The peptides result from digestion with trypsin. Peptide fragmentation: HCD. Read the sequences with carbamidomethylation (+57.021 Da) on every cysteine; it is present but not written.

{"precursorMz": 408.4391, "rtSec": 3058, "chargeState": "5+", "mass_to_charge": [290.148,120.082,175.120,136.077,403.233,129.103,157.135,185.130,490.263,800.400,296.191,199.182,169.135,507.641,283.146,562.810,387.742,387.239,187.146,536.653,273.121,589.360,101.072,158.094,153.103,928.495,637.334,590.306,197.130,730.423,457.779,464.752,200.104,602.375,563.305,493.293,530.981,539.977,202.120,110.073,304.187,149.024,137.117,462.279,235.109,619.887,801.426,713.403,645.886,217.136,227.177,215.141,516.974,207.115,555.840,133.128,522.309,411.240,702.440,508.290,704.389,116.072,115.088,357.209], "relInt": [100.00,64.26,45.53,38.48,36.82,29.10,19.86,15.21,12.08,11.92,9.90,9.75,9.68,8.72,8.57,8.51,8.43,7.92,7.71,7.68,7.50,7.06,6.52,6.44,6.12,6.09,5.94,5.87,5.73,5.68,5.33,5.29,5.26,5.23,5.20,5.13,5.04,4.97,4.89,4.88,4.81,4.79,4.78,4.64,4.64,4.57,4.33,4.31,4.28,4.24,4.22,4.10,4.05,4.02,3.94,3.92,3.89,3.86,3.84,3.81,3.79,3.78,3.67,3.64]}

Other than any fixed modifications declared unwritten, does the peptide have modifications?
Negative.

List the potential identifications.
LAQKKPFTPVKYFSIDR (99%)

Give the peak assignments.
101.072 → immonium Q
120.082 → immonium F
136.077 → immonium Y
157.135 → a(2)
158.094 → y(1)-NH3
169.135 → int PV-CO
175.120 → y(1)
185.130 → b(2)
197.130 → int PV
200.104 → int AQ
202.120 → y(3)^2
207.115 → int FS-CO
235.109 → int FS
273.121 → y(2)-NH3
290.148 → y(2)
403.233 → y(3)
457.779 → b(8)^2
464.752 → y(7)^2
490.263 → y(4)
516.974 → b(13)^3
555.840 → b(10)^2
562.810 → y(9)^2
619.887 → b(11)^2
637.334 → y(5)
800.400 → y(6)
928.495 → y(7)

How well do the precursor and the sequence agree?
m/z calculated: 408.4355. Resulting error: +8.8 ppm.

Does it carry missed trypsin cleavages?
The sequence shows 2: after K4 and K11.